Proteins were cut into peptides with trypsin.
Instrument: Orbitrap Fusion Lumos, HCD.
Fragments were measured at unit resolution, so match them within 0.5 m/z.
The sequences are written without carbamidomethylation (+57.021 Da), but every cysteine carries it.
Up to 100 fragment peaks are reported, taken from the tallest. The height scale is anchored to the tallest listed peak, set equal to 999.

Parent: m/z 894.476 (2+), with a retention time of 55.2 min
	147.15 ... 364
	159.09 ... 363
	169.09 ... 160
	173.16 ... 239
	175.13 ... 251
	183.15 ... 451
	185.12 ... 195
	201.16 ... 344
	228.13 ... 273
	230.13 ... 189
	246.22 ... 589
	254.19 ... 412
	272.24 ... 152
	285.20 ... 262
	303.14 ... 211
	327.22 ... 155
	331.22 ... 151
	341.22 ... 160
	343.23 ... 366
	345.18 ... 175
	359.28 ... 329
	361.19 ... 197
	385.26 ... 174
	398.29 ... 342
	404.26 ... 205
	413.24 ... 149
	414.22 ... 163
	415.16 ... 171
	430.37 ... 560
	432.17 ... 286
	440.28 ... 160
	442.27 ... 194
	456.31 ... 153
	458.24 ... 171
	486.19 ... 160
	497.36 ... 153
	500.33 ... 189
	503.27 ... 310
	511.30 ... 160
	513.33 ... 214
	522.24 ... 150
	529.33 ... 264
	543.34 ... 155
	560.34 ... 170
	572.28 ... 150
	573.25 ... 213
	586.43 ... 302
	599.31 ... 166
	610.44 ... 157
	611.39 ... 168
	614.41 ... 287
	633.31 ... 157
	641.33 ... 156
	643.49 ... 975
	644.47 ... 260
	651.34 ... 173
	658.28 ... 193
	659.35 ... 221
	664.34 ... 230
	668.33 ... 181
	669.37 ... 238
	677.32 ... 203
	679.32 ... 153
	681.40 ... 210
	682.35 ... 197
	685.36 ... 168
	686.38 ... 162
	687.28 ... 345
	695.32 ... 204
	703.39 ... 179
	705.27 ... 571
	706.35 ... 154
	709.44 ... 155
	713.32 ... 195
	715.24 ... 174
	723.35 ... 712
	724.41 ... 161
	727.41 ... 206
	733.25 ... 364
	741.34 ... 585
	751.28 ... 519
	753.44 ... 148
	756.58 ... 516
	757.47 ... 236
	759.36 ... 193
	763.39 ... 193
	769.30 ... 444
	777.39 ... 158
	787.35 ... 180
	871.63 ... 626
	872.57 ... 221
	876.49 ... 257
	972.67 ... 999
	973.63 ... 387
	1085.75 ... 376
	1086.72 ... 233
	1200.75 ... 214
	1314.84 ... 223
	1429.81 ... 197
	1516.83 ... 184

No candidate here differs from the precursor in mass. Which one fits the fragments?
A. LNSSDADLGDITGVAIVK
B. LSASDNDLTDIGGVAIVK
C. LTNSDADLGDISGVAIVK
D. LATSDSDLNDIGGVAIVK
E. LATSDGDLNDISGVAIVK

B, that is, LSASDNDLTDIGGVAIVK. In terms of matched b and y ions, the counts are 15 for A, 22 for B, 9 for C, 12 for D and 9 for E.

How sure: near certain
Fragment assignments:
147.15,y1
173.16,a2
183.15,b2-H2O
201.16,b2
246.22,y2
254.19,b3-H2O
272.24,b3
331.22,a4
341.22,b4-H2O
359.28,b4 or y3
430.37,y4
456.31,b5-H2O
529.33,y5
560.34,a6
586.43,y6
643.49,y7
644.47,y7 isotope
685.36,b7-H2O
703.39,b7
756.58,y8
757.47,y8 isotope
871.63,y9
872.57,y9 isotope
972.67,y10
973.63,y10 isotope
1085.75,y11
1086.72,y11 isotope
1200.75,y12
1314.84,y13
1429.81,y14
1516.83,y15